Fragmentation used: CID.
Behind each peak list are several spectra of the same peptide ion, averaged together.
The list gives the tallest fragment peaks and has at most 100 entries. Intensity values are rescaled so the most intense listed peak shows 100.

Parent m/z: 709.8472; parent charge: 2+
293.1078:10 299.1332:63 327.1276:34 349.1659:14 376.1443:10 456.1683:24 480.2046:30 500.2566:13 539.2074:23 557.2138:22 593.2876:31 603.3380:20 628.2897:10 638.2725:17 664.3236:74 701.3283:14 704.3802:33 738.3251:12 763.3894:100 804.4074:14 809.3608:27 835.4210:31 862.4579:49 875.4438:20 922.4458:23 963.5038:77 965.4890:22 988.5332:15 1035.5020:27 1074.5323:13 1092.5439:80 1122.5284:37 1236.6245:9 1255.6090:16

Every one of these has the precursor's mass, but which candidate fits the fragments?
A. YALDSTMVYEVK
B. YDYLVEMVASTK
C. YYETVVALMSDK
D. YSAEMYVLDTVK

Candidate C.

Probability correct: 0.99
Identified fragments: 293.11 (int. YE), 299.13 (a2), 327.13 (b2), 349.17 (y3), 456.17 (b3), 480.20 (y4), 539.21 (b4-H2O), 557.21 (b4), 593.29 (y5), 638.27 (b5-H2O), 664.32 (y6), 701.33 (precursor-NH3++), 763.39 (y7), 862.46 (y8), 963.50 (y9), 1074.53 (y10-H2O), 1092.54 (y10), 1255.61 (y11)